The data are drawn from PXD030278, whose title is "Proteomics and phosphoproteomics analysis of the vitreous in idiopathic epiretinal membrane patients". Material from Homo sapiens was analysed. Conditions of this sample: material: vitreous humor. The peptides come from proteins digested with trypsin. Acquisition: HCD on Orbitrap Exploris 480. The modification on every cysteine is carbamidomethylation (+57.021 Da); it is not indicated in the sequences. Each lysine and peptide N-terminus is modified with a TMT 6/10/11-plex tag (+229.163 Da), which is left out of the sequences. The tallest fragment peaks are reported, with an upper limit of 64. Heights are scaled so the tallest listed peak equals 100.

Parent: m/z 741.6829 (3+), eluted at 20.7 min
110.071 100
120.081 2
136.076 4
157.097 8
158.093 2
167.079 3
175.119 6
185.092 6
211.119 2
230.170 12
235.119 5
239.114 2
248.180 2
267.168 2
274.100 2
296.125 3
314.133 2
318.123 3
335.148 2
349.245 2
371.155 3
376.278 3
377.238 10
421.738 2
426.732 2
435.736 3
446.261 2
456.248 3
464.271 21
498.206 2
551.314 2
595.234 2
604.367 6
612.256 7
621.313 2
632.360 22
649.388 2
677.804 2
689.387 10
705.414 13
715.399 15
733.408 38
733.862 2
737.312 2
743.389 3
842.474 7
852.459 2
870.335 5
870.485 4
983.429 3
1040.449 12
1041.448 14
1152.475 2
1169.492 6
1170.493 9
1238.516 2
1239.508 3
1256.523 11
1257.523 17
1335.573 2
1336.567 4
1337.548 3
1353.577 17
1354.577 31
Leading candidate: FSPATHPSEGLEENYCR
Confidence: confident, 99%
Theoretical neutral mass: 2222.0265 Da | Explained intensity: 81% | Backbone bonds with an ion: 15 of 16 | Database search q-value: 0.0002 | Taxon: Homo sapiens
Assigned peaks: 110.07 = imm H | 120.08 = imm F | 136.08 = imm Y | 157.10 = internal SP-CO | 158.09 = y1-NH3 | 175.12 = y1 | 185.09 = internal SP | 211.12 = internal TH-CO | 230.17 = intact tag | 235.12 = internal HP | 239.11 = internal TH | 296.13 = internal PSE-H2O | 314.13 = internal PSE | 318.12 = y2-NH3 | 335.15 = y2 | 349.25 = a1 | 371.16 = y5++ | 377.24 = b1 | 426.73 = b6-H2O++ | 435.74 = b6++ | 446.26 = b2-H2O | 464.27 = b2 | 498.21 = y3 | 595.23 = y4-NH3 | 604.37 = a4 | 612.26 = y4 | 632.36 = b4 | 705.41 = a5 | 715.40 = b5-H2O | 733.41 = b5 | 737.31 = y12-NH3++ | 852.46 = b6-H2O | 870.34 = y6 | 983.43 = y7 | 1040.45 = y8 | 1041.45 = y8 isotope | 1152.48 = y9-NH3 | 1169.49 = y9 | 1238.52 = y10-H2O | 1239.51 = y10-NH3 | 1256.52 = y10 | 1257.52 = y10 isotope | 1335.57 = y11-H2O | 1336.57 = y11-NH3 | 1353.58 = y11